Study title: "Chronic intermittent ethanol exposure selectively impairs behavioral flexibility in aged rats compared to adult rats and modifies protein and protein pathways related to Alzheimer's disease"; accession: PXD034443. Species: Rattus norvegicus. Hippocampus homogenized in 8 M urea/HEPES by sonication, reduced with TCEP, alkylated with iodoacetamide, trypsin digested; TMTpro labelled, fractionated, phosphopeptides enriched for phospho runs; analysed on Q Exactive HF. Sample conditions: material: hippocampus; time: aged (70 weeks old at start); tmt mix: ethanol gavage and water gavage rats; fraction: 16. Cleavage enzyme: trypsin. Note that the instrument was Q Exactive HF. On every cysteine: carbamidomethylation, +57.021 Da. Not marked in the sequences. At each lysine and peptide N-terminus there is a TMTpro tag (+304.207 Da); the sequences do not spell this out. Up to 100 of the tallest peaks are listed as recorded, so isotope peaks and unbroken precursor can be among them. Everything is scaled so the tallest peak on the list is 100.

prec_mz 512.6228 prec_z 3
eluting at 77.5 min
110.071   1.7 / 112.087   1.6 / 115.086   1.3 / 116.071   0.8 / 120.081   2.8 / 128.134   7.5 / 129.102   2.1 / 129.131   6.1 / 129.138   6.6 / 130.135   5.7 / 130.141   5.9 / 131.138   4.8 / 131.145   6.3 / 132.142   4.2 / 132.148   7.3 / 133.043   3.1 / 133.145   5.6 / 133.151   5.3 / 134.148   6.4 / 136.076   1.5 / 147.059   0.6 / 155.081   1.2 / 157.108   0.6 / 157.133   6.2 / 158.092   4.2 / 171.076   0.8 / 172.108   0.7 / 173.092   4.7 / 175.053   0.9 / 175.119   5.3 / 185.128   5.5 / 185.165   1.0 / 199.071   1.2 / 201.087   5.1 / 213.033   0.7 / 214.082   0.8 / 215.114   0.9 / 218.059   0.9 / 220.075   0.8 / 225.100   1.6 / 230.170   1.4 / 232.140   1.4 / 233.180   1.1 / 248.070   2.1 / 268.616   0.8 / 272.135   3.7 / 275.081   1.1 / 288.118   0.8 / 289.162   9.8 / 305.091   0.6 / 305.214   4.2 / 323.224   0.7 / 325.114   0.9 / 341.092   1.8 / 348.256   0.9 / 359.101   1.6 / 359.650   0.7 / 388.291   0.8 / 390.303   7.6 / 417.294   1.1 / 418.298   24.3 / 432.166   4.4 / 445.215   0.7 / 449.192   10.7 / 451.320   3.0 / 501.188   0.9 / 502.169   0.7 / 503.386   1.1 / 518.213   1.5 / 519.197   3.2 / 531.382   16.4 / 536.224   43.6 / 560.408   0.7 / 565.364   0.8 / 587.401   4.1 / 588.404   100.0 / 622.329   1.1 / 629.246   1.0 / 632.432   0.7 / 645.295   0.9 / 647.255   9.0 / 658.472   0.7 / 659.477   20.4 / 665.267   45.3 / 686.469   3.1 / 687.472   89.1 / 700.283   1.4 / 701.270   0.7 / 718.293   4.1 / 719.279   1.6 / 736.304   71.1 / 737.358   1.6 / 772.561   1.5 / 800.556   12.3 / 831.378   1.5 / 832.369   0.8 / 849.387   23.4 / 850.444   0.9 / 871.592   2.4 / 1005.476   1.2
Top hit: LLGVLAESCGGR 0.99
PTMs: only the fixed ones | Elemental formula: C59[13C]7H115N17[15N]2O20S | Calculated monoisotopic mass: 1534.8462 Da | Error: +0.2 ppm | Matched intensity: 93% | Cleavages seen: 11 of 11 | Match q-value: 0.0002 | Taxon: Rattus norvegicus | Residues whose order the peaks leave open: none
Annotated peaks: 175.119 [y1+]; 232.140 [y2+]; 289.162 [y3+]; 449.192 [y4+]; 225.100 [y4++]; 536.224 [y5+]; 268.616 [y5++]; 665.267 [y6+]; 736.304 [y7+]; 849.387 [y8+]; 1005.476 [y10+]; 418.298 [b1+]; 531.382 [b2+]; 588.404 [b3+]; 687.472 [b4+]; 800.556 [b5+]; 871.592 [b6+]; 157.108 [y1-H2O+]; 158.092 [y1-NH3+]; 215.114 [y2-NH3+]; 272.135 [y3-NH3+]; 432.166 [y4-NH3+]; 518.213 [y5-H2O+]; 519.197 [y5-NH3+]; 647.255 [y6-H2O+]; 718.293 [y7-H2O+]; 719.279 [y7-NH3+]; 359.650 [y7-H2O++]; 831.378 [y8-H2O+]; 832.369 [y8-NH3+]; 390.303 [a1+]; 503.386 [a2+]; 560.408 [a3+]; 659.477 [a4+]; 772.561 [a5+]; 157.133 [int. LA-CO]; 173.092 [int. AE-CO]; 185.128 [int. LA]; 201.087 [int. AE]; 218.059 [int. CG]; 220.075 [int. SC-CO]; 248.070 [int. SC]; 275.081 [int. CGG]; 288.118 [int. AES]; 305.091 [int. SCG]; 112.087 [immonium R-NH3]; 133.043 [immonium C(cam)]; 305.214 [whole tag]; 128.134 [reporter ion]; 129.131 [reporter ion]; 129.138 [reporter ion]; 130.135 [reporter ion]; 130.141 [reporter ion]; 131.138 [reporter ion]; 131.145 [reporter ion]; 132.142 [reporter ion]; 132.148 [reporter ion]; 133.145 [reporter ion]; 133.151 [reporter ion]; 134.148 [reporter ion]